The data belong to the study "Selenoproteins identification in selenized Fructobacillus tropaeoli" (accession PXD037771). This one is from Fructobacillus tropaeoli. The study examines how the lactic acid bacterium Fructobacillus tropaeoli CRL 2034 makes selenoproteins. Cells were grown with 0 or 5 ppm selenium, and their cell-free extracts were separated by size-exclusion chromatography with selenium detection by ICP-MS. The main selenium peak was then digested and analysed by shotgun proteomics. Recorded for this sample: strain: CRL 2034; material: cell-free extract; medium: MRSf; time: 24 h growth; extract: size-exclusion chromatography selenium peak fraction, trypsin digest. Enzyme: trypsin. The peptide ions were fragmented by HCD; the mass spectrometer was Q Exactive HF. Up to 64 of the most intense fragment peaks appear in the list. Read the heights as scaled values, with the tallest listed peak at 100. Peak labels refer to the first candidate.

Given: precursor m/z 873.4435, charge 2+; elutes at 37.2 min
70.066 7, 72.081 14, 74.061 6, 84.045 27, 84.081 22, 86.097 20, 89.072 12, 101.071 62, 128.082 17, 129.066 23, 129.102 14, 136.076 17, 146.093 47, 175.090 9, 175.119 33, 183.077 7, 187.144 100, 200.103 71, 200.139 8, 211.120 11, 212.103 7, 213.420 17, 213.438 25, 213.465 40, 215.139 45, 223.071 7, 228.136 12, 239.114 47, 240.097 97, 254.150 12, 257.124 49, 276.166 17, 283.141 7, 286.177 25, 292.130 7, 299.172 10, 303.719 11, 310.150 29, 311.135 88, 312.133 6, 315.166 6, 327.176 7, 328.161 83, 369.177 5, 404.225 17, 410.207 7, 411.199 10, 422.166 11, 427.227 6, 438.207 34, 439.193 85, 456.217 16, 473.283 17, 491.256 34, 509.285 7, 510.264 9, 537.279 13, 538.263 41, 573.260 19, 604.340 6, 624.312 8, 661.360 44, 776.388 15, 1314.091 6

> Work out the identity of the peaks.
175.119 [y1]; 276.166 [y2]; 404.225 [y3]; 491.256 [y4]; 604.340 [y5]; 661.360 [y6]; 776.388 [y7]; 257.124 [b2]; 328.161 [b3]; 456.217 [b4]; 239.114 [b2-H2O]; 240.097 [b2-NH3]; 310.150 [b3-H2O]; 311.135 [b3-NH3]; 438.207 [b4-H2O]; 439.193 [b4-NH3]; 537.279 [b5-H2O]; 538.263 [b5-NH3]; 624.312 [b6-H2O]; 101.071 [a1]; 200.103 [int QA]; 200.139 [int QV-CO]; 228.136 [int QV]; 299.172 [int AQV]; 315.166 [int QVS]; 427.227 [int QAQV]; 72.081 [Imm-V]; 74.061 [Imm-T]; 84.045 [Imm-Q-NH3]; 86.097 [Imm-L/I]

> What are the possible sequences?
QQAQVSSIQDGLSQTR 99%

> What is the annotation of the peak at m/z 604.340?
Ion: y5. m/z: 604.340. Corresponds to the last 5 residues (LSQTR), charge 1+.

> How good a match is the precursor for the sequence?
With a calculated m/z of 873.4425, the error comes to +1.2 ppm.